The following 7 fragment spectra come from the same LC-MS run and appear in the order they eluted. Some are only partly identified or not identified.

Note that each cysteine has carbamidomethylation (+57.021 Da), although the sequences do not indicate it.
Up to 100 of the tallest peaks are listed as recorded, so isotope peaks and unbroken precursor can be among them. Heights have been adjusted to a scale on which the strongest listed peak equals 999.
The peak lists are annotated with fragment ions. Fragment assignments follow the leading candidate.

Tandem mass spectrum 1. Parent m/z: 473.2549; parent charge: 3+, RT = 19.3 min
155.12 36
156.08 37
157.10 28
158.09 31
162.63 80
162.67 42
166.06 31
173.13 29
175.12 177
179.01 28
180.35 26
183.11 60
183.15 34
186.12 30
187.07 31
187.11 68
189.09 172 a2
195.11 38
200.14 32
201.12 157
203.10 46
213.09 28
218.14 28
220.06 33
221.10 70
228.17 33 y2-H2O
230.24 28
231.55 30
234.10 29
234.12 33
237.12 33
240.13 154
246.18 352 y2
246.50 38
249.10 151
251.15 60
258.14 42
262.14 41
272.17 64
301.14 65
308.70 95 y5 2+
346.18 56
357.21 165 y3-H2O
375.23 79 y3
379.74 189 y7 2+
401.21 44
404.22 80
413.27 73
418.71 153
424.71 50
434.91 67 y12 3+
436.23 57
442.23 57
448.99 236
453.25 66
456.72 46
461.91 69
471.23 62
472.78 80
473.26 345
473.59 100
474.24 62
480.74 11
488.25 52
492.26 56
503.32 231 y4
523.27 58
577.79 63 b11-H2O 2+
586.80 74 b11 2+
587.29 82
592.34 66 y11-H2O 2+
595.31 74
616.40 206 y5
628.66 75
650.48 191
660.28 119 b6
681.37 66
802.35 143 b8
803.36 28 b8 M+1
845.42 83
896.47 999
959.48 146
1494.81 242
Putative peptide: DTEKADAALKEVK [0.65]; else something else [0.35]

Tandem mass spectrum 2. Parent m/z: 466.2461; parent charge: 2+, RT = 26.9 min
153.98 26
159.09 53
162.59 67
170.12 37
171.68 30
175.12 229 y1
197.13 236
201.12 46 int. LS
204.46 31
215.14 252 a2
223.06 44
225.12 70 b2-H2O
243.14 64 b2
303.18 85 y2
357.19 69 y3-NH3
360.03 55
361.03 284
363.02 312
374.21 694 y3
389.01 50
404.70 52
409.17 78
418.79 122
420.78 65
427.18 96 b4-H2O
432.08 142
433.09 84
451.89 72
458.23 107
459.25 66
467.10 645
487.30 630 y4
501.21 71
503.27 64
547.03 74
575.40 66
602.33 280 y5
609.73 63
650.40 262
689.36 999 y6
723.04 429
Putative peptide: ELSDIAQR [0.98]
Monoisotopic mass: 930.4771 Da | Error: +0.6 ppm | Order not shown by the fragments: E1-L2

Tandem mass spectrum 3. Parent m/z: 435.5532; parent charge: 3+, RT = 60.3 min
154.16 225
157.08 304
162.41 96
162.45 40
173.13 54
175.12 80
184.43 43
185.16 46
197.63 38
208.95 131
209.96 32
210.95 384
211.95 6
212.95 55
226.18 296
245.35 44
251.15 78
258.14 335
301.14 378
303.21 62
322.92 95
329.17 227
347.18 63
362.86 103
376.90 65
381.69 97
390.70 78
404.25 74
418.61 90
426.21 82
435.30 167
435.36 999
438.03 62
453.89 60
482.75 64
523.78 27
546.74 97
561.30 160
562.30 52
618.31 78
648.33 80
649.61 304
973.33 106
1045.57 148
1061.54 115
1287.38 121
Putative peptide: no confident match

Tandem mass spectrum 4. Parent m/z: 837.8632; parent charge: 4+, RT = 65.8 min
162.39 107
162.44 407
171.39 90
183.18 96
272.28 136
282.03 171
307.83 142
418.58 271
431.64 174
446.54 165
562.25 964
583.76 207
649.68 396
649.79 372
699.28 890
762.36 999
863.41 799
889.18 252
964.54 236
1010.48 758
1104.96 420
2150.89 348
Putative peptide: no reliable match

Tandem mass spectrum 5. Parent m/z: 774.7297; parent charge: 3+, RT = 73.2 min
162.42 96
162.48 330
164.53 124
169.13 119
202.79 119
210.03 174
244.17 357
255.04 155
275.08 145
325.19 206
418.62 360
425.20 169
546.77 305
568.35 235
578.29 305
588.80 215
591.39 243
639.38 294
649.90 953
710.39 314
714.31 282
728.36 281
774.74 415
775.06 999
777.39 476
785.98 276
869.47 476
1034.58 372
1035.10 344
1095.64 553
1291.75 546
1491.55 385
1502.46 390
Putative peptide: unknown

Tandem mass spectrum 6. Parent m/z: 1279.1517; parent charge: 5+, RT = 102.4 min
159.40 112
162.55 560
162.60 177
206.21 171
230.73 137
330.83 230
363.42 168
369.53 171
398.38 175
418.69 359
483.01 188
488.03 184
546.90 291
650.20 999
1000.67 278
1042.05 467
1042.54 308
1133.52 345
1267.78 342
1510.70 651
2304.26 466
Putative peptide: no peptide assigned

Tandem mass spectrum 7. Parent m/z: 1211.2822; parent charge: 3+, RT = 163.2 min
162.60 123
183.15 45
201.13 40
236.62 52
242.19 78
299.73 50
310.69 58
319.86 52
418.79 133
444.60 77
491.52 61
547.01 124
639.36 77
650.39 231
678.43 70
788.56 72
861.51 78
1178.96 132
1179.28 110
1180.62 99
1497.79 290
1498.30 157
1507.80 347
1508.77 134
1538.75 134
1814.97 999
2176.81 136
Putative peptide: none found

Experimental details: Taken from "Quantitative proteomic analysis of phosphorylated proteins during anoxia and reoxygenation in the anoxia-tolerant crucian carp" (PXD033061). Sample organism: Carassius carassius. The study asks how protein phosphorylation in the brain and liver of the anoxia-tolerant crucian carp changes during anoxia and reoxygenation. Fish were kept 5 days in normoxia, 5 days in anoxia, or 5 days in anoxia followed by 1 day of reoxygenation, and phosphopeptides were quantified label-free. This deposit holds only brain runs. The sample: material: brain; extract: phosphopeptides (TiO2 enrichment). The digesting enzyme was trypsin. The instrument was Q Exactive.